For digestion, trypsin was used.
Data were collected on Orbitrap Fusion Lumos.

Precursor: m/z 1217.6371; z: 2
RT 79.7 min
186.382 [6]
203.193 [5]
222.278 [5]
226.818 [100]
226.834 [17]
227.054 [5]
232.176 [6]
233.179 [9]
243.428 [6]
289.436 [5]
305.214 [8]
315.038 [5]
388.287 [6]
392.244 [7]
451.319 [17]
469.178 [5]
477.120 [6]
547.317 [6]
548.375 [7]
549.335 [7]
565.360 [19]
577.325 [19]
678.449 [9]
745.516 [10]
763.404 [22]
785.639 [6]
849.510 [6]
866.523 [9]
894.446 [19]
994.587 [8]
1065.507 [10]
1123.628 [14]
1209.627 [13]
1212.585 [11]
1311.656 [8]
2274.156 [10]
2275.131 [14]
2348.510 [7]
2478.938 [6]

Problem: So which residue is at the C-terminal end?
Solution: Lysine [K].

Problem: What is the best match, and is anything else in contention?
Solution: [TMTpro]-SGGAWMGNFVEQSTLNK[TMTpro]
Posterior probability: 0.99

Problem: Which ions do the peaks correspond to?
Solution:
- 305.21: cleaved tag
- 392.24: b1
- 451.32: y1
- 549.34: a4
- 565.36: y2
- 577.33: b4
- 678.45: y3
- 763.40: b5
- 849.51: y5-NH3
- 866.52: y5
- 894.45: b6
- 994.59: y6
- 1065.51: b8
- 1123.63: y7
- 1212.59: b9
- 1311.66: b10

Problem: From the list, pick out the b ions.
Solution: b1, b4, b5, b6, b8, b9 and b10.

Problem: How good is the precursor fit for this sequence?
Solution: The theoretical m/z is 1217.6377, which gives an error of -0.5 ppm.

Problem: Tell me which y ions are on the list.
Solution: y1, y2, y3, y5, y6 and y7.

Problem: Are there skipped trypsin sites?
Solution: Missed cleavages: none.